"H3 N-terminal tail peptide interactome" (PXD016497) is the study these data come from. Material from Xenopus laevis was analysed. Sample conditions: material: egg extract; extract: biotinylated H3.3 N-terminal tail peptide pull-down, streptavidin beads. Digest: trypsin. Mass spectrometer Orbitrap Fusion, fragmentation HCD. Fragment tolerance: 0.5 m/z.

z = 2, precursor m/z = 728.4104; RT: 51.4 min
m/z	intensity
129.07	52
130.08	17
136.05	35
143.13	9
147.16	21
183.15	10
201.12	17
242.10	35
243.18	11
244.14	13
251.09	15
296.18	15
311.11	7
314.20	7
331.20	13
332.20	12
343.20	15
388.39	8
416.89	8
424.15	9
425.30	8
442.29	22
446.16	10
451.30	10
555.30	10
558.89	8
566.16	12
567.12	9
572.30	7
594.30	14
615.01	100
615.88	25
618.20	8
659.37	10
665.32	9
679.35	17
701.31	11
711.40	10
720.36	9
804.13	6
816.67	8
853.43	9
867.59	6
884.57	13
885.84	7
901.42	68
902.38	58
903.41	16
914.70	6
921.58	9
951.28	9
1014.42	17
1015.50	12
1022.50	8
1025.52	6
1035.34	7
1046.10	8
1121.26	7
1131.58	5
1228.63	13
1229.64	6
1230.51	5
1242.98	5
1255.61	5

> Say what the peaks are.
147.16 (y1) | 332.20 (y3) | 446.16 (y4) | 901.42 (y9) | 451.30 (y9^2+) | 1014.42 (y10) | 572.30 (y11^2+) | 1255.61 (y12) | 679.35 (y13^2+) | 201.12 (b2) | 442.29 (b4) | 555.30 (b5) | 129.07 (y1-H2O) | 244.14 (y2-NH3) | 183.15 (b2-H2O) | 296.18 (b3-H2O) | 1015.50 (y10 isotope)

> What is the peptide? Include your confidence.
VTLQIPASSLNANK (very strong)